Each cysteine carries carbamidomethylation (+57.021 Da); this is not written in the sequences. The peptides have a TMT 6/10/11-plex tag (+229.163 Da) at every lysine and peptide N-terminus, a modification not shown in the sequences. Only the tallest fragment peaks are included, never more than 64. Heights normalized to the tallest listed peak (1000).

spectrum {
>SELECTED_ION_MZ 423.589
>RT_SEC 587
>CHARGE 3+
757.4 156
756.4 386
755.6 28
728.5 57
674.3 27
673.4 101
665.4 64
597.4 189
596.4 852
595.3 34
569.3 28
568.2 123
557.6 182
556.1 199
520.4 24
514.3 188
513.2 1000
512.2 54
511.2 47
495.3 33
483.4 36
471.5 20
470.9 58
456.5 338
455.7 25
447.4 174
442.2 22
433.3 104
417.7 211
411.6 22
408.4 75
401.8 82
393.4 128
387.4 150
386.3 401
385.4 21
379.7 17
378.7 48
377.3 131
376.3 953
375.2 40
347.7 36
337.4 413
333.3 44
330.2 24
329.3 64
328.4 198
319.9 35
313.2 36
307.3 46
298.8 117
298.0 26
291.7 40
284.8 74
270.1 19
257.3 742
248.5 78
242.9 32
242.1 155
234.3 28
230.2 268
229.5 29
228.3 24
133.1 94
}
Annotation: 376.3 [y1]; 513.2 [y2]; 257.3 [y2²⁺]; 673.4 [y3]; 337.4 [y3²⁺]; 442.2 [y5²⁺]; 470.9 [y6²⁺]; 386.3 [b2]; 483.4 [b3]; 596.4 [b4]; 298.8 [b4²⁺]; 756.4 [b5]; 447.4 [b6²⁺]; 495.3 [y2-H2O]; 417.7 [precursor-H2O³⁺]; 377.3 [y1 iso1]; 387.4 [b2 iso1]; 514.3 [y2 iso1]; 597.4 [b4 iso1]; 674.3 [y3 iso1]; 757.4 [b5 iso1]
Likeliest peptide: VGPLCHK (confidence 99%)
Elemental formula: C51[13C]8H99N13[15N]2O13S; Intensity explained: 67%; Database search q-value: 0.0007

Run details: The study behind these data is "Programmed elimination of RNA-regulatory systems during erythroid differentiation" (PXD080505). Species listed for the study: Homo sapiens and Mus musculus. The sample: material: sorted blood reticulocytes; method: TMT multiplexed, SPS-MS3 with FAIMS; fraction: BPRP fraction 02. The digesting enzyme was trypsin. The technique used to fragment the peptides was CID. Fragment masses are of low resolution, good to about 0.5 m/z.